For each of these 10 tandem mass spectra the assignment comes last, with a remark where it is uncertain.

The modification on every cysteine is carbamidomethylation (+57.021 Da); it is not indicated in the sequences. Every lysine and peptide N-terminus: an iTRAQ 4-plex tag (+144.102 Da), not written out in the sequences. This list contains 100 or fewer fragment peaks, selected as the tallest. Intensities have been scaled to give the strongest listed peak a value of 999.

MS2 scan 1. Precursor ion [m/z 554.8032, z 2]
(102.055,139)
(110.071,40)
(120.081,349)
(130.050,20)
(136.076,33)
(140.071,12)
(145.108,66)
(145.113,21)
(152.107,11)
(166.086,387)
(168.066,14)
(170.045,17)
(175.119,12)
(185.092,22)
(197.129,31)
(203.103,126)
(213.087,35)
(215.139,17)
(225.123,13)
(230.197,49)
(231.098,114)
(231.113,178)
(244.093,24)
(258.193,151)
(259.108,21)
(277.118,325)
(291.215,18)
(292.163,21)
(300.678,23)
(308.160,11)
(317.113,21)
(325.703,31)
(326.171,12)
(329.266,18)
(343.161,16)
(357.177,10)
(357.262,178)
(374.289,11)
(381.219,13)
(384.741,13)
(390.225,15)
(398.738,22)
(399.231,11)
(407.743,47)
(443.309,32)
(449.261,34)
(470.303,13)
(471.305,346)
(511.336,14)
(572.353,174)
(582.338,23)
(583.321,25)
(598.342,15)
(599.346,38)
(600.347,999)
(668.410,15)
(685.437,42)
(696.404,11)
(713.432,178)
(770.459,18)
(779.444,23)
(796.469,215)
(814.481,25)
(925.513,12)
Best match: LVNELTEF (0.99)
Bond coverage: 7 of 7 | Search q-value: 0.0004
Identified fragments: Imm-E at 102.055, Imm-F at 120.081, cleaved tag at 145.108, y1 at 166.086, internal LT-H2O at 197.129, internal TE-CO at 203.103, internal TE-H2O at 213.087, internal LT at 215.139, a1 at 230.197, internal TE at 231.098, internal NE at 244.093, b1 at 258.193, y2-H2O at 277.118, a2 at 329.266, internal VNE at 343.161, internal NEL at 357.177, b2 at 357.262, a3 at 443.309, b3 at 471.305, a4 at 572.353, b4-H2O at 582.338, b4-NH3 at 583.321, b4 at 600.347, a5 at 685.437, b5-NH3 at 696.404, b5 at 713.432, b6-H2O at 796.469, b6 at 814.481, b7-H2O at 925.513

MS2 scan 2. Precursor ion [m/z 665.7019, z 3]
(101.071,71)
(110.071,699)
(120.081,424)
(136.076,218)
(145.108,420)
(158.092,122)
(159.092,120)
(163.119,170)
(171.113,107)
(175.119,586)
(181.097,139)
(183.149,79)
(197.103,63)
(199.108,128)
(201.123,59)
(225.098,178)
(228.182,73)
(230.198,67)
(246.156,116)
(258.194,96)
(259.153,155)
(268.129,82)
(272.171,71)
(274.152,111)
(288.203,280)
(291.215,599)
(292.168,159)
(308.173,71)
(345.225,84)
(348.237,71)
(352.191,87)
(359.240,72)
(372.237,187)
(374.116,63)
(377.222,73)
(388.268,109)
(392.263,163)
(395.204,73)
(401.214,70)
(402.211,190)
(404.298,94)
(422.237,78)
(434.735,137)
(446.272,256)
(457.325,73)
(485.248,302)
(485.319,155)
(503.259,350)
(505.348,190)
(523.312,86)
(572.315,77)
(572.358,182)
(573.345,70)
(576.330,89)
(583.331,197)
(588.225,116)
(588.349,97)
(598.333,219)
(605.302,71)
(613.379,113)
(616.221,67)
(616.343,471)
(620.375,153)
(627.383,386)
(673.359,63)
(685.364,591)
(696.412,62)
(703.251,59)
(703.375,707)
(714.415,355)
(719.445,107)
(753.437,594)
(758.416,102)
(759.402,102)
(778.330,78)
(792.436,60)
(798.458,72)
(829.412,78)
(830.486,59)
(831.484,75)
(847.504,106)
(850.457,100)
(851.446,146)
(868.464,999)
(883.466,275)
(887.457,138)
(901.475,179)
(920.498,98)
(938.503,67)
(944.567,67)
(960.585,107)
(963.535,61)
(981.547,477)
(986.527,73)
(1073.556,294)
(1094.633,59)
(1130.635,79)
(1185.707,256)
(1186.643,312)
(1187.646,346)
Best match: EQTLSPTIIN(deam)GLHSIAR (0.99)
Bond coverage: 15 of 16 | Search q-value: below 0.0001
Identified fragments: Imm-Q at 101.071, Imm-H at 110.071, cleaved tag at 145.108, y1-NH3 at 158.092, internal GL at 171.113, y1 at 175.119, internal PT-H2O at 181.097, internal HS-CO at 197.103, internal PT at 199.108, internal LS at 201.123, internal HS at 225.098, y2 at 246.156, b1 at 274.152, y5²⁺ at 292.168, internal GLH at 308.173, y3 at 359.240, y7²⁺ at 377.222, internal GLHS at 395.204, b2 at 402.211, y8²⁺ at 434.735, y4 at 446.272, b3-H2O at 485.248, b3 at 503.259, y5 at 583.331, a4 at 588.349, b4 at 616.343, b5-H2O at 685.364, y6 at 696.412, b5 at 703.375, y7 at 753.437, y8-H2O at 850.457, y8 at 868.464, b7-H2O at 883.466, b7 at 901.475, y9-H2O at 963.535, y9 at 981.547, y10 at 1094.633

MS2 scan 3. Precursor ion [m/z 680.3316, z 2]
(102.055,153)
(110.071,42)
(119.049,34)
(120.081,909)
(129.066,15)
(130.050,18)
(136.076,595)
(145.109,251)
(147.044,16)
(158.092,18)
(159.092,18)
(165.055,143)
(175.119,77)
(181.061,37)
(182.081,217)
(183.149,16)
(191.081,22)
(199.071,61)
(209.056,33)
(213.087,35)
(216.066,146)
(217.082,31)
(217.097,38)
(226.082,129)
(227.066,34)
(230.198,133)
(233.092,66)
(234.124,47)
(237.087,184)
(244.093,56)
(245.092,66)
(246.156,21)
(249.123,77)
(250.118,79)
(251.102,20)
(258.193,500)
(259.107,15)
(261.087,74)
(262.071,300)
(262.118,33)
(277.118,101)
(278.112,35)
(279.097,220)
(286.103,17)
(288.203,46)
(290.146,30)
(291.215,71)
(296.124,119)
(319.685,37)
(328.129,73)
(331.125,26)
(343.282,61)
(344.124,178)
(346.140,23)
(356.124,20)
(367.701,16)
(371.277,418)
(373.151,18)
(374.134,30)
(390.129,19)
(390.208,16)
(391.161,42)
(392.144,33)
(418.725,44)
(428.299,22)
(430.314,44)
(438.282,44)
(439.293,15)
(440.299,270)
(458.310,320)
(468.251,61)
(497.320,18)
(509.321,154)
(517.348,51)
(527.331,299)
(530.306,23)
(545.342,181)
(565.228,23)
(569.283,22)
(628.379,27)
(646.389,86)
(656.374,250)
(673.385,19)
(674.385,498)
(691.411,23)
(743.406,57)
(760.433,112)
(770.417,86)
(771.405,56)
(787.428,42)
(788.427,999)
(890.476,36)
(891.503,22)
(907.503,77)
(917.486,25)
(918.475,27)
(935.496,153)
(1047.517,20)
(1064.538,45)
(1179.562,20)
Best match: LISSENFENY (0.99)
Bond coverage: 9 of 9 | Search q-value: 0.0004
Identified fragments: Imm-E at 102.055, Imm-F at 120.081, Imm-Y at 136.076, cleaved tag at 145.109, y1 at 182.081, internal SE-H2O at 199.071, internal SE at 217.082, internal EN-H2O at 226.082, a1 at 230.198, internal NF-CO at 234.124, internal EN at 244.093, internal FE-CO at 249.123, b1 at 258.193, internal FE-H2O at 259.107, internal NF at 262.118, internal FE at 277.118, y2-H2O at 278.112, y2-NH3 at 279.097, y2 at 296.124, internal SEN at 331.125, a2 at 343.282, b2 at 371.277, internal ENF-H2O at 373.151, internal ENF at 391.161, a3 at 430.314, b3-H2O at 440.299, b3 at 458.310, a4 at 517.348, b4-H2O at 527.331, b4 at 545.342, a5 at 646.389, b5-H2O at 656.374, b5 at 674.385, a6 at 760.433, b6-H2O at 770.417, b6-NH3 at 771.405, b6 at 788.427, a7 at 907.503, b7-H2O at 917.486, b7-NH3 at 918.475, b7 at 935.496, b8-NH3 at 1047.517, b8 at 1064.538

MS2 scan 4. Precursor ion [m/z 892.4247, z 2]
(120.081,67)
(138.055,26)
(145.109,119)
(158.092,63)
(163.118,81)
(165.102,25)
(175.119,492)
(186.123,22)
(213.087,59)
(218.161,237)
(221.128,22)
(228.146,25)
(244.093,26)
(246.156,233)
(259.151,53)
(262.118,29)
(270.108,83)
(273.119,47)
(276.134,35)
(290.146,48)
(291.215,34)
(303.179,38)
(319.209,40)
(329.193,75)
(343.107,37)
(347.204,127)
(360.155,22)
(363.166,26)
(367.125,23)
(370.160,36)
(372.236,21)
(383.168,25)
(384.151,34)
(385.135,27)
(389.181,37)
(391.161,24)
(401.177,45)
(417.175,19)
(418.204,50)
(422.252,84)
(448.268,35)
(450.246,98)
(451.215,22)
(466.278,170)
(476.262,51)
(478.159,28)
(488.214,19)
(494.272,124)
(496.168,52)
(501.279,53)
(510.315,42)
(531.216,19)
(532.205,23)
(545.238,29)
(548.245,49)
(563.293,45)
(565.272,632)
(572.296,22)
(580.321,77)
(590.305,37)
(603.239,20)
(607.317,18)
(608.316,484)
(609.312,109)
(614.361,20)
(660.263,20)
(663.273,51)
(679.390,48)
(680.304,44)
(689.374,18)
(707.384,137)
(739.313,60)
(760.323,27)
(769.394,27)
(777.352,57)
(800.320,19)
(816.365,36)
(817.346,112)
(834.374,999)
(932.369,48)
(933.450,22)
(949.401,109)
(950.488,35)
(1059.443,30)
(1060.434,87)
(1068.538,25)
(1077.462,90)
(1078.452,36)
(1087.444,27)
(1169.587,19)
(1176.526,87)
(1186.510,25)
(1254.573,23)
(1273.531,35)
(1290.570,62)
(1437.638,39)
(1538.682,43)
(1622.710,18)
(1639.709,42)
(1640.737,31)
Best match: TTFNVQDGPDFQDR (0.99)
Bond coverage: 13 of 13 | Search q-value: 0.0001
Identified fragments: Imm-F at 120.081, cleaved tag at 145.109, y1-NH3 at 158.092, y1 at 175.119, internal PD at 213.087, a1 at 218.161, internal QD at 244.093, b1 at 246.156, internal FN at 262.118, internal DGP at 270.108, y2-NH3 at 273.119, internal FQ at 276.134, y2 at 290.146, a2 at 319.209, b2-H2O at 329.193, b2 at 347.204, internal PDF at 360.155, internal TFN at 363.166, internal DGPD at 385.135, internal DFQ at 391.161, y3-NH3 at 401.177, internal GPDF at 417.175, y3 at 418.204, a3 at 466.278, b3-H2O at 476.262, internal PDFQ at 488.214, b3 at 494.272, y4-NH3 at 548.245, y4 at 565.272, a4 at 580.321, b4-H2O at 590.305, internal PDFQD at 603.239, b4 at 608.316, y5-NH3 at 663.273, a5 at 679.390, y5 at 680.304, b5-H2O at 689.374, b5 at 707.384, y6-NH3 at 760.323, y6 at 777.352, y7-H2O at 816.365, y7-NH3 at 817.346, y7 at 834.374, y8-NH3 at 932.369, b7-NH3 at 933.450, y8 at 949.401, y9-H2O at 1059.443, y9-NH3 at 1060.434, y9 at 1077.462, y10 at 1176.526, y11 at 1290.570, y12 at 1437.638, y13 at 1538.682

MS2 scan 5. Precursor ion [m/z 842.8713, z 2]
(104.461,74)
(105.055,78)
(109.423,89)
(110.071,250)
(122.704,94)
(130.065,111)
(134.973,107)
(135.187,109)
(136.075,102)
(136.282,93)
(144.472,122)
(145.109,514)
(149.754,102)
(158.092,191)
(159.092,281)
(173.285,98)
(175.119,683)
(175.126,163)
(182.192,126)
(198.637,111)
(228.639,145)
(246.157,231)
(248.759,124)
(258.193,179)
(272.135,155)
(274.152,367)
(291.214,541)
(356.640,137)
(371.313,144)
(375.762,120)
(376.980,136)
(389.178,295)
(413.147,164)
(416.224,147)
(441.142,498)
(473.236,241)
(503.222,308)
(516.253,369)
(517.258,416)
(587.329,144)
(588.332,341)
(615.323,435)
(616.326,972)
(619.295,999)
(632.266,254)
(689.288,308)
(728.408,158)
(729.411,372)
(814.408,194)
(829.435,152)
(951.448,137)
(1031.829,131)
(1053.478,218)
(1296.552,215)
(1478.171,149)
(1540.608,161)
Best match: EDNEGVYN(deam)GSWGGR (0.90)
Bond coverage: 7 of 13
Identified fragments: Imm-Y at 136.075, cleaved tag at 145.109, y1-NH3 at 158.092, Imm-W at 159.092, y1 at 175.119, a1 at 246.157, y3-NH3 at 272.135, b1 at 274.152, b2 at 389.178, b3 at 503.222, y6 at 619.295, b4 at 632.266, b5 at 689.288, y10 at 1053.478, y12 at 1296.552

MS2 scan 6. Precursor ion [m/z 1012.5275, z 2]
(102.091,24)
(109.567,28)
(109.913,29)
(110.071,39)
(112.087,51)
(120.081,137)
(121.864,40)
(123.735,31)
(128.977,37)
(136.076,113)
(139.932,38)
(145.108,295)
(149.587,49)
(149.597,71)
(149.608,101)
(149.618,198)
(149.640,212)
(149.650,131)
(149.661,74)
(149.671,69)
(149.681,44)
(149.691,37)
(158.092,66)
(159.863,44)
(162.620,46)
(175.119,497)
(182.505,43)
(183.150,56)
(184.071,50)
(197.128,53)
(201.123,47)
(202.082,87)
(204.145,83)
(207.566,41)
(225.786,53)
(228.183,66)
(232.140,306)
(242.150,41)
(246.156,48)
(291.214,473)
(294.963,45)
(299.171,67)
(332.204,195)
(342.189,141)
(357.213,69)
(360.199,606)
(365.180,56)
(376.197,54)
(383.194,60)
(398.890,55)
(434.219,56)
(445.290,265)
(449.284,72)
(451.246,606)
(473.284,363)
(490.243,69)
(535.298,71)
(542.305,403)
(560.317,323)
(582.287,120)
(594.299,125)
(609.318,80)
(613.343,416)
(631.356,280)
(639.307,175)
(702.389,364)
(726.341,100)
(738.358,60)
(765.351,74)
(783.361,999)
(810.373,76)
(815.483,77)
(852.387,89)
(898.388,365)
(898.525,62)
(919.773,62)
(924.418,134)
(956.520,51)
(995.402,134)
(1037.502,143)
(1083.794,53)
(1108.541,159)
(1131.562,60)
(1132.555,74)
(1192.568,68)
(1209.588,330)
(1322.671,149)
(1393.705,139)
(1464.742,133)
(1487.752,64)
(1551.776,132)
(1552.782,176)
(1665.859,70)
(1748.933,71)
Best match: SQLSAAITALNSESNFAR (0.99)
Bond coverage: 14 of 17 | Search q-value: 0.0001
Identified fragments: Imm-R-NH3 at 112.087, Imm-F at 120.081, cleaved tag at 145.108, y1-NH3 at 158.092, y1 at 175.119, internal NS-H2O at 184.071, internal LS at 201.123, internal NS at 202.082, a1 at 204.145, b1 at 232.140, internal QL at 242.150, y2 at 246.156, internal ALN at 299.171, a2 at 332.204, b2-H2O at 342.189, internal AAIT at 357.213, b2 at 360.199, y3-NH3 at 376.197, a3 at 445.290, b3 at 473.284, y4-NH3 at 490.243, b4-H2O at 542.305, b4 at 560.317, y5 at 594.299, b5-H2O at 613.343, b5 at 631.356, b6 at 702.389, y7 at 810.373, y8 at 924.418, y9 at 1037.502, y10 at 1108.541, y11-NH3 at 1192.568, y11 at 1209.588, y12 at 1322.671, y13 at 1393.705, y14 at 1464.742, y15 at 1551.776, y15+i at 1552.782

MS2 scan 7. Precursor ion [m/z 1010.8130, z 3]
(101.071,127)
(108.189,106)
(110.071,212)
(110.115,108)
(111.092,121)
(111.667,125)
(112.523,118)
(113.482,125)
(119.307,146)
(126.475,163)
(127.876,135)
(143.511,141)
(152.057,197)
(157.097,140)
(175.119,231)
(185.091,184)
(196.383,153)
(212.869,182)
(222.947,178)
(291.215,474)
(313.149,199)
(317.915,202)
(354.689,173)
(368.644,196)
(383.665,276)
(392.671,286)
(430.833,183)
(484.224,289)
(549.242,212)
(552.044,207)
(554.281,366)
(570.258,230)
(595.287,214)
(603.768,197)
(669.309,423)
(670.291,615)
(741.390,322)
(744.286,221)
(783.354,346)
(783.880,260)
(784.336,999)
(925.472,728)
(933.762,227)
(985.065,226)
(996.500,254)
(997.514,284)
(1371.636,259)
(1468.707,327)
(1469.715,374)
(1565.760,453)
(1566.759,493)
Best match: SN(deam)HADNPTNQQLPPSSGGSAPSPSPSPTR (0.50); alternatively SNHADN(deam)PTNQQLPPSSGGSAPSPSPSPTR (0.35)
Identified fragments, taking the likeliest candidate: Imm-Q at 101.071, Imm-H at 110.071, internal PS-CO at 157.097, y1 at 175.119, internal PS at 185.091, internal NPT at 313.149, b6-H2O²⁺ at 383.665, b6²⁺ at 392.671, b3 at 484.224, b10-H2O²⁺ at 603.768, b5 at 670.291, y7 at 741.390, b6 at 784.336, y9 at 925.472, y10 at 996.500, y15 at 1371.636, y16 at 1468.707, y16+i at 1469.715, y17 at 1565.760, y17+i at 1566.759

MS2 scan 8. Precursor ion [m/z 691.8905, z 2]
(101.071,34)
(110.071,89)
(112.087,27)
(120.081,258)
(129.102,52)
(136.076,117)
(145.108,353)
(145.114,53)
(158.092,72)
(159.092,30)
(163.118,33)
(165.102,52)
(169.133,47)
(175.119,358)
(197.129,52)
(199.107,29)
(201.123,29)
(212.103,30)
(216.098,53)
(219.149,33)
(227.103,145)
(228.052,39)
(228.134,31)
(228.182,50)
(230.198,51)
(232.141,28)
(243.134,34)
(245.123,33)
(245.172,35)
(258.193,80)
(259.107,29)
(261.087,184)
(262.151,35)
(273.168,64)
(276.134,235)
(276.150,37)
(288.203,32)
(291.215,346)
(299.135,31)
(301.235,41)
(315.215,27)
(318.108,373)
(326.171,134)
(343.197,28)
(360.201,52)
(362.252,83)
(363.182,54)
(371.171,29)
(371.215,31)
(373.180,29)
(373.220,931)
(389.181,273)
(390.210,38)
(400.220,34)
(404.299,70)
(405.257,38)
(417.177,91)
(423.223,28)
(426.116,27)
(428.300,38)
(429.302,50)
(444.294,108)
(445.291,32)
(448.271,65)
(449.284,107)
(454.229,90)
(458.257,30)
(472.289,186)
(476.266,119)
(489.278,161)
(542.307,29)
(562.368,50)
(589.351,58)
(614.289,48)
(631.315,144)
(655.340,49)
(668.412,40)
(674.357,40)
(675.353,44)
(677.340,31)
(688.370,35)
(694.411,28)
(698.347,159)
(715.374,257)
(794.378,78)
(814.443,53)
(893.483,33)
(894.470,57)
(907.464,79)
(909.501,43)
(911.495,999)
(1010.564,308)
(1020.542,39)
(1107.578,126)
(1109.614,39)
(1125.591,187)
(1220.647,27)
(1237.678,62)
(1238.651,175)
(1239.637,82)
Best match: IDVPVPEVQSR (0.99)
Bond coverage: 9 of 10 | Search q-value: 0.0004
Identified fragments: Imm-Q at 101.071, Imm-R-NH3 at 112.087, cleaved tag at 145.108, y1-NH3 at 158.092, internal VP-CO at 169.133, y1 at 175.119, internal VP at 197.129, internal PE-CO at 199.107, internal QS at 216.098, internal PE at 227.103, internal VQ at 228.134, a1 at 230.198, y2-NH3 at 245.123, b1 at 258.193, y2 at 262.151, internal VPE at 326.171, y3-NH3 at 373.180, b2 at 373.220, y3 at 390.210, internal PVPE at 423.223, a3 at 444.294, internal PEVQ at 454.229, b3 at 472.289, y4 at 489.278, b5 at 668.412, y6-NH3 at 698.347, y6 at 715.374, y7 at 814.443, y8-H2O at 893.483, y8-NH3 at 894.470, y8 at 911.495, y9 at 1010.564, y10-H2O at 1107.578, y10 at 1125.591

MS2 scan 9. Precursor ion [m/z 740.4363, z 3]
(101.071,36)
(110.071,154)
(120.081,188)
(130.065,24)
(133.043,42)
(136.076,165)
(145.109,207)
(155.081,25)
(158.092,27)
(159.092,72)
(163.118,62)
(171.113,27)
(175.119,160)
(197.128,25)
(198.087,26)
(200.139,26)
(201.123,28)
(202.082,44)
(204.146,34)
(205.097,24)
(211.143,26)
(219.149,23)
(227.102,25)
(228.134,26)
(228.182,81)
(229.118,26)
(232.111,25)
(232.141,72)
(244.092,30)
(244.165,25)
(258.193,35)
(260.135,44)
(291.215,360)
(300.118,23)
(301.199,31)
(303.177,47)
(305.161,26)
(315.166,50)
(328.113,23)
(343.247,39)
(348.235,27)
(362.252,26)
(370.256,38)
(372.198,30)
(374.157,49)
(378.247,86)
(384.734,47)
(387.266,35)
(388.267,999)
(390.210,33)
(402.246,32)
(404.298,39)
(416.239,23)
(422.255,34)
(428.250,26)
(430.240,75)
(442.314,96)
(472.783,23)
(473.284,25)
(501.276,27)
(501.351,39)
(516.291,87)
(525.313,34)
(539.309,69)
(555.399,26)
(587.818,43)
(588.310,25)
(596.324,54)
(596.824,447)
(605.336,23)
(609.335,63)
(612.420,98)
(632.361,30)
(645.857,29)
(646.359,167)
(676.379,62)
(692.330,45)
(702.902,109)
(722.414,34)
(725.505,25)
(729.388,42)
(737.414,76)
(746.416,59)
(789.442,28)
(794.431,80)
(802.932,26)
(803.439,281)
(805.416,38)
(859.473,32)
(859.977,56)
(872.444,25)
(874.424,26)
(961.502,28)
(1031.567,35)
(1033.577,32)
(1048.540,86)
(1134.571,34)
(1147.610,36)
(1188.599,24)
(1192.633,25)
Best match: SASSTNLKDVLSNLIPK (0.99)
Bond coverage: 14 of 16 | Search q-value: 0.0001
Identified fragments: cleaved tag at 145.109, internal NL-CO at 200.139, internal LS at 201.123, internal SN at 202.082, a1 at 204.146, internal IP at 211.143, internal NL at 228.134, b1 at 232.141, y1 at 291.215, b2 at 303.177, internal LSN at 315.166, y2-H2O at 370.256, b3-H2O at 372.198, y2 at 388.267, b3 at 390.210, internal LSNL at 428.250, y3 at 501.351, b8²⁺ at 539.309, b9-H2O²⁺ at 587.818, b9-NH3²⁺ at 588.310, b9²⁺ at 596.824, b10²⁺ at 646.359, b6 at 692.330, b11²⁺ at 702.902, b12-H2O²⁺ at 737.414, b12²⁺ at 746.416, b13-H2O²⁺ at 794.431, b13²⁺ at 803.439, b7 at 805.416, b14²⁺ at 859.977, b9 at 1192.633

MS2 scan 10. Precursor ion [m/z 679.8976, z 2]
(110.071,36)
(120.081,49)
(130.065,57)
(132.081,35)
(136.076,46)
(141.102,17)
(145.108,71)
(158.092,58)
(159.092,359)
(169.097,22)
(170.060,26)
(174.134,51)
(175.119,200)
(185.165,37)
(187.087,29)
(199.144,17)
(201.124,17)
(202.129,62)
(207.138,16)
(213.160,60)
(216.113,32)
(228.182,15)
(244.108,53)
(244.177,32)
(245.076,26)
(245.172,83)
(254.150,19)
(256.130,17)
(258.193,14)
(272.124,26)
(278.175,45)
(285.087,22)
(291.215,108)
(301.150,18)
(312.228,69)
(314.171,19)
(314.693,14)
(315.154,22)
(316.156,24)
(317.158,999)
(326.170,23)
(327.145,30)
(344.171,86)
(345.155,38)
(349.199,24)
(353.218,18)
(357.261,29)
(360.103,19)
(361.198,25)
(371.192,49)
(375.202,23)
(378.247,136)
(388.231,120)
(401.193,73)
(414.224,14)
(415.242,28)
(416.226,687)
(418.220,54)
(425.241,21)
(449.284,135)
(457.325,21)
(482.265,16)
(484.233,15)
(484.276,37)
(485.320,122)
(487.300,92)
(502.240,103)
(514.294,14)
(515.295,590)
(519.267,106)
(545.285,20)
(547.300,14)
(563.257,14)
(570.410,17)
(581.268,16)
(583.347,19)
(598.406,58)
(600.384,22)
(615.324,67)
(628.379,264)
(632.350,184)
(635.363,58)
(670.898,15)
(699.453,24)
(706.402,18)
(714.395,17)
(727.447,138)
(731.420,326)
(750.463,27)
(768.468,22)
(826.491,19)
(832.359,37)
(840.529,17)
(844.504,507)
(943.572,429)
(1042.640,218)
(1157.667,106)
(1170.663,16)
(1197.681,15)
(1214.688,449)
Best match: GDVVIVLTGWR (0.99)
Bond coverage: 10 of 10 | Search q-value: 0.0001
Identified fragments: cleaved tag at 145.108, y1-NH3 at 158.092, Imm-W at 159.092, a1 at 174.134, y1 at 175.119, internal VI-CO at 185.165, internal VV at 199.144, b1 at 202.129, internal VI at 213.160, internal GW-CO at 216.113, internal GW at 244.108, internal VVI at 312.228, internal DVV at 314.171, b2 at 317.158, internal TGW-H2O at 327.145, y2-NH3 at 344.171, internal TGW at 345.155, y2 at 361.198, a3 at 388.231, y3-NH3 at 401.193, b3 at 416.226, y3 at 418.220, a4 at 487.300, y4-NH3 at 502.240, b4 at 515.295, y4 at 519.267, a5 at 600.384, y5-NH3 at 615.324, b5 at 628.379, y5 at 632.350, precursor-H2O²⁺ at 670.898, a6 at 699.453, y6-NH3 at 714.395, b6 at 727.447, y6 at 731.420, y7-H2O at 826.491, b7 at 840.529, y7 at 844.504, y8 at 943.572, y9 at 1042.640, y10 at 1157.667

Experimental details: Species of origin: Mus musculus. Conditions of this sample: material: sperm; itraq mix: Cmtm4 knockout and wild type. Protease: trypsin. MS used: Q Exactive.